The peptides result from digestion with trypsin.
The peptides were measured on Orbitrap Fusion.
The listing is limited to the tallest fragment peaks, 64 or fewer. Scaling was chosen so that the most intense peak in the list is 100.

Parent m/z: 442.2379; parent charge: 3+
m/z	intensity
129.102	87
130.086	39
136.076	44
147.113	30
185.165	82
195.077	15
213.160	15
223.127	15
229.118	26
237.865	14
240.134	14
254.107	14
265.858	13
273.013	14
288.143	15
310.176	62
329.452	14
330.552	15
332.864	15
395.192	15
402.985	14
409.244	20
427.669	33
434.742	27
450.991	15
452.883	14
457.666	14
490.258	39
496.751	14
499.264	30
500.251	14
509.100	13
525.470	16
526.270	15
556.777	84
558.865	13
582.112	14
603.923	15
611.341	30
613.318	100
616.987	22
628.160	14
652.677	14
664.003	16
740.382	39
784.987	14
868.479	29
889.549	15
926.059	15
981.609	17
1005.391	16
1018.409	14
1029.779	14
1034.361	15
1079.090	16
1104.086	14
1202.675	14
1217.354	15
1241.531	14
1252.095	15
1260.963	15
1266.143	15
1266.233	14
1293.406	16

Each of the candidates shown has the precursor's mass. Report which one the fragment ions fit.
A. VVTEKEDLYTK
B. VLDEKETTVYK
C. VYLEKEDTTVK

Best fit: B

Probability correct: 0.99
Interpreted peaks: 147.11 (y1) | 310.18 (y2) | 409.24 (y3) | 611.34 (y5) | 740.38 (y6) | 868.48 (y7) | 434.74 (y7++) | 499.26 (y8++) | 556.78 (y9++) | 613.32 (y10++) | 213.16 (b2) | 129.10 (y1-H2O) | 130.09 (y1-NH3) | 490.26 (y8-H2O++) | 185.17 (a2) | 229.12 (internal LD) | 136.08 (Y immonium)